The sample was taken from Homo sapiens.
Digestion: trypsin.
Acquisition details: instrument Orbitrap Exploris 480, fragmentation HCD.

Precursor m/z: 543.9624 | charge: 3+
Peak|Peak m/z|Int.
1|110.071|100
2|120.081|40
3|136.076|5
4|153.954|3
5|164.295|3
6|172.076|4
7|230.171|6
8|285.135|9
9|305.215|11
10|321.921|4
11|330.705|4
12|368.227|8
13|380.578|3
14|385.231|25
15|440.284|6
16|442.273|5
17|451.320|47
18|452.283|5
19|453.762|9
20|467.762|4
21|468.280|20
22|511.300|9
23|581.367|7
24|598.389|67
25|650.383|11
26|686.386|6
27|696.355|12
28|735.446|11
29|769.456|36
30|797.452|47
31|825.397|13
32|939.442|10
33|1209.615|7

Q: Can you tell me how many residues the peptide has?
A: The peptide is 7 residues long.

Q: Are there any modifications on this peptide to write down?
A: Yes; a TMTpro tag on the N-terminus, phosphorylation on S3 and a TMTpro tag on K7.

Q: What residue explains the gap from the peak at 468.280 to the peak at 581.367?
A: Subtraction gives 113.087, which matches the residue mass of leucine or isoleucine (L/I) (113.084).

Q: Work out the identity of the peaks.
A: 451.320 (y1 +K(+304.21)), 598.389 (y2 +F), 735.446 (y3 +H), 368.227 (y3^2+), 468.280 (b1 +(+304.21)-Y), 581.367 (b2 +L), 650.383 (b3-H3PO4), 797.452 (b4-H3PO4), 467.762 (b5-H3PO4^2+), 440.284 (a1), 511.300 (prec-H3PO4^3+), 285.135 (internal FH), 110.071 (imm H), 120.081 (imm F), 136.076 (imm Y), 305.215 (intact tag)

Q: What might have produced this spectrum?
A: (+304.21)-YLS(+79.97)FHFK(+304.21)
Confidence: 0.99

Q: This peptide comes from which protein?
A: Biliverdin reductase A (BLVRA, P53004), residues 228 to 234.

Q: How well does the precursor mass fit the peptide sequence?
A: The calculated m/z comes out at 543.9610, for an error of +2.5 ppm.

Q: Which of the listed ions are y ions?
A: y1, y2 and y3.